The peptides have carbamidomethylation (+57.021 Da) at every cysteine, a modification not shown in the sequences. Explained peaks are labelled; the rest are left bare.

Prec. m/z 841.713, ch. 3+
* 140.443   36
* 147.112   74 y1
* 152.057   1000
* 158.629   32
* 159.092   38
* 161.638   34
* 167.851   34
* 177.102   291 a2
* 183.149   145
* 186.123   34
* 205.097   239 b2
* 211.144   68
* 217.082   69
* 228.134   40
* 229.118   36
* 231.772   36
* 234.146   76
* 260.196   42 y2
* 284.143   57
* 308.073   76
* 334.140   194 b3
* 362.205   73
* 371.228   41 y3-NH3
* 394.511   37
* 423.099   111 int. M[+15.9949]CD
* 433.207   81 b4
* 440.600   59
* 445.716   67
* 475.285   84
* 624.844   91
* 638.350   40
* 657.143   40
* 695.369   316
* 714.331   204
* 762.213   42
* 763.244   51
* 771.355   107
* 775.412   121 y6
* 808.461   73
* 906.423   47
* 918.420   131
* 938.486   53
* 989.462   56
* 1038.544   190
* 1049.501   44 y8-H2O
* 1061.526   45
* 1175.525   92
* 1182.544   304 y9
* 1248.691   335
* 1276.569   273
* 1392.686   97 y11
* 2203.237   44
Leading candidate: GFEVLYM[+15.9949]CDPIDEYCVQQLK 0.90
Mods: oxidation on M7
Elemental formula: C111H167N25O36S3
Theoretical neutral mass: 2522.1168 Da
Share of listed intensity explained: 27%
Backbone bonds with an ion: 8 of 19
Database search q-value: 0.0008
Source protein: Heat shock protein 90 (hsp-90, Q18688)
Position in protein: 485-504
Taxon: Caenorhabditis elegans
Precursor neutral mass: 2522.117 Da
Order not fixed by the main ion series: G1-F2, L5-D9, P10-I11, D12-Y14, C15-Q18

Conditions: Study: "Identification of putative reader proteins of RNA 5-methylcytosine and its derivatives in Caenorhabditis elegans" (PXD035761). Source species: Caenorhabditis elegans. The peptides come from proteins digested with trypsin. For these measurements the instrument was Q Exactive. Multiply charged fragments may be listed at their singly charged m/z, since the data were charge-deconvoluted.